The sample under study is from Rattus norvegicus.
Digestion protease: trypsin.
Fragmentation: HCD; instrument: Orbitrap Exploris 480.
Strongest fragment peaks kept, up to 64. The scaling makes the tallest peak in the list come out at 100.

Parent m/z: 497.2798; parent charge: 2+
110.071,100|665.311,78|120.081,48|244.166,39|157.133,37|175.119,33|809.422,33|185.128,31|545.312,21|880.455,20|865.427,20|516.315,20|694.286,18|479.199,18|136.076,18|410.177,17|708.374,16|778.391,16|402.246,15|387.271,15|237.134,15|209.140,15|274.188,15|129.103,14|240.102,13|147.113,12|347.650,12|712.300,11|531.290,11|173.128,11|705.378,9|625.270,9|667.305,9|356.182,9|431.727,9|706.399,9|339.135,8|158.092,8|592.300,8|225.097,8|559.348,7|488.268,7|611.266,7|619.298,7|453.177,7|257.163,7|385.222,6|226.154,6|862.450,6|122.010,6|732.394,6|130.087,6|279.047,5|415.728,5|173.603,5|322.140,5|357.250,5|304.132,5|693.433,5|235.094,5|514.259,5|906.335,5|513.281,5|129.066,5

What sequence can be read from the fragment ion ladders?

The precursor m/z of 497.2798 at charge 2+ translates to a neutral mass of 992.545 Da.

From a start of water plus a proton (19.018), the y ions read from the C-terminal end:
y1 147.113: +128.095 = K
y2 244.166: +97.053 = P
y3 357.250: +113.084 = L/I
y5 545.312: +188.062 = a gap that fits G + M, or S + T (order open)
y6 708.374: +163.062 = Y
y7 809.422: +101.048 = T
y8 880.455: +71.033 = A
Mass difference, last y ion to MH+: 113.10 = L/I

These steps get as far as LATY(188.062 Da)LPK, leaving the gaps open. Any L could be I.

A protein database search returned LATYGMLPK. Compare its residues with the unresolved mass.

The gap of 188.062 is GM, calculated 188.062.
Whole peptide: calculated 992.536 Da, measured 992.545.

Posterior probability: 99%
Identified fragments: 147.113: y1, 244.166: y2, 357.250: y3, 545.312: y5, 708.374: y6, 809.422: y7, 880.455: y8, 185.128: b2, 129.103: y1-H2O, 130.087: y1-NH3, 226.154: y2-H2O, 862.450: y8-H2O, 431.727: y8-H2O^2, 157.133: a2, 488.268: prec-H2O^2, 322.140: internal-TYG, 453.177: internal-TYGM, 136.076: immonium Y
Likely interfering peptide: HSNASQSLC(+45.99)EIVR (3+, m/z 497.23): 175.119: y1, 225.097: b2, 274.188: y2, 387.271: y3, 410.177: b4, 516.315: y4, 625.270: b6, 665.311: y5, 712.300: b7, 778.391: y6, 865.427: y7